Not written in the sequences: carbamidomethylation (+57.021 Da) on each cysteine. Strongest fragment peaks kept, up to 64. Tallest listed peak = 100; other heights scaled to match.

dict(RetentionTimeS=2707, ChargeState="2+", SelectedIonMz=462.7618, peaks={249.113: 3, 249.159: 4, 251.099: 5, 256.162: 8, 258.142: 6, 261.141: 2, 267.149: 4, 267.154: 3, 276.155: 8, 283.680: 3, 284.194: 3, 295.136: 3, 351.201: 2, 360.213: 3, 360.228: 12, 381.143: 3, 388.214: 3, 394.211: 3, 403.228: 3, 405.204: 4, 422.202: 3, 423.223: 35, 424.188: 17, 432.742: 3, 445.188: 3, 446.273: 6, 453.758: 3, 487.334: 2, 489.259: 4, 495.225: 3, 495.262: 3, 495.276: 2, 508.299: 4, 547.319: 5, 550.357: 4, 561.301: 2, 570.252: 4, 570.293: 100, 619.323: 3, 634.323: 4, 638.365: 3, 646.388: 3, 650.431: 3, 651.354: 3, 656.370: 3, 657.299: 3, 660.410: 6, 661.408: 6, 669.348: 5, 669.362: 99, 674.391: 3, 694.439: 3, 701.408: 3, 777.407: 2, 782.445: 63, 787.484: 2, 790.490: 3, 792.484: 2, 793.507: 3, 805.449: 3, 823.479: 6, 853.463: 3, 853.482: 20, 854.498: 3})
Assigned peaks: 276.155 y2, 423.223 y3, 570.293 y4, 669.362 y5, 782.445 y6, 853.482 y7, 258.142 y2-H2O, 651.354 y5-H2O, 453.758 parent-H2O^2, 360.228 int(IVF), 394.211 int(VFF), 424.188 int(FFE)
Candidates, best first:
- AAIVFFEK (99%)
Molecular formula: C46H69N9O11; Theoretical neutral mass: 923.5117 Da; Intensity explained: 67%; Measured neutral mass: 923.509 Da

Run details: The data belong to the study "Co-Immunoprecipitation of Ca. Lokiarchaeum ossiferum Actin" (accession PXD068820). Sampled organism(s): Candidatus Lokiarchaeum ossiferum. Sample conditions: material: formaldehyde-crosslinked cell lysate; treatment: IgG beads (control); extract: immunoprecipitation, on-bead digest. Protein digestion was performed with trypsin. The spectra were recorded on timsTOF HT.